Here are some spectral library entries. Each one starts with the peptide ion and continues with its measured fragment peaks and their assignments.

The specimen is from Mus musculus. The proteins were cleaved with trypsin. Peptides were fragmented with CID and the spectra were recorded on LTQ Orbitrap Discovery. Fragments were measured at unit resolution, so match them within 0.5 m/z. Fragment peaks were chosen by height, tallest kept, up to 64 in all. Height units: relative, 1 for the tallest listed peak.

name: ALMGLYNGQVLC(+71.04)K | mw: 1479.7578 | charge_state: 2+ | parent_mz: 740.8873
• 283.3 — 0.10,
• 316.1 — 0.10 (b3),
• 321.2 — 0.27 (y2),
• 361.3 — 0.11,
• 371.5 — 0.15,
• 382.3 — 0.11,
• 405.1 — 0.11,
• 434.3 — 0.41 (y3),
• 435.5 — 0.37,
• 485.4 — 0.19,
• 499.3 — 0.14,
• 513.2 — 0.11,
• 531.9 — 0.14,
• 533.3 — 0.16 (y4),
• 539.5 — 0.13,
• 548.1 — 0.10,
• 573.0 — 0.17,
• 604.4 — 0.17,
• 621.0 — 0.30,
• 631.7 — 0.15,
• 641.6 — 0.11,
• 644.2 — 0.13 (y5-NH3),
• 648.9 — 1.00 (y11++),
• 664.1 — 0.17,
• 676.2 — 0.69,
• 677.3 — 0.14,
• 693.6 — 0.12,
• 704.2 — 0.19,
• 705.5 — 0.27 (y12++),
• 746.1 — 0.11,
• 768.0 — 0.11,
• 777.1 — 0.14,
• 814.2 — 0.15,
• 832.4 — 0.47 (y7),
• 839.2 — 0.10,
• 861.6 — 0.13,
• 864.7 — 0.13,
• 881.9 — 0.14,
• 897.1 — 0.14,
• 925.6 — 0.10,
• 941.5 — 0.11,
• 948.5 — 0.21 (b9),
• 977.5 — 0.17,
• 978.5 — 0.13,
• 981.0 — 0.43,
• 982.7 — 0.11,
• 990.3 — 0.11,
• 995.4 — 0.74 (y8),
• 1017.5 — 0.14,
• 1029.2 — 0.11,
• 1030.4 — 0.13 (b10-NH3),
• 1036.5 — 0.10,
• 1046.4 — 0.20,
• 1047.3 — 0.69 (b10),
• 1065.3 — 0.10,
• 1108.5 — 0.18 (y9),
• 1120.7 — 0.11,
• 1135.5 — 0.15,
• 1142.2 — 0.12,
• 1160.5 — 0.34 (b11),
• 1165.6 — 0.10 (y10),
• 1278.5 — 0.21,
• 1333.1 — 0.13,
• 1334.4 — 0.30 (b12)
Assignment confidence: 0.90

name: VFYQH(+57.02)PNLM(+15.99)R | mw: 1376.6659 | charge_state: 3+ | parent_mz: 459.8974
• 219.1 — 0.05 (a2),
• 247.1 — 0.06 (b2),
• 323.8 — 0.01,
• 331.5 — 0.02,
• 345.1 — 0.01,
• 355.1 — 0.01,
• 360.8 — 0.01,
• 373.0 — 0.01,
• 377.3 — 0.01,
• 393.4 — 0.01,
• 411.9 — 0.02,
• 417.5 — 0.01,
• 420.8 — 0.09 (y6++),
• 424.3 — 0.01,
• 427.0 — 0.03 (y9+++),
• 429.8 — 0.01,
• 476.0 — 0.05,
• 476.9 — 0.01,
• 485.0 — 0.06 (y7++),
• 486.3 — 0.02,
• 487.1 — 0.02,
• 501.5 — 0.04,
• 534.5 — 0.03,
• 536.1 — 0.02,
• 544.0 — 0.01,
• 548.8 — 0.01,
• 552.3 — 0.02,
• 557.9 — 0.01,
• 561.9 — 0.01,
• 566.4 — 1.00 (y8++),
• 567.4 — 0.03,
• 568.5 — 0.02,
• 608.1 — 0.01,
• 631.2 — 0.01,
• 639.9 — 0.30 (y9++),
• 646.6 — 0.02,
• 765.5 — 0.01
Assignment confidence: 0.85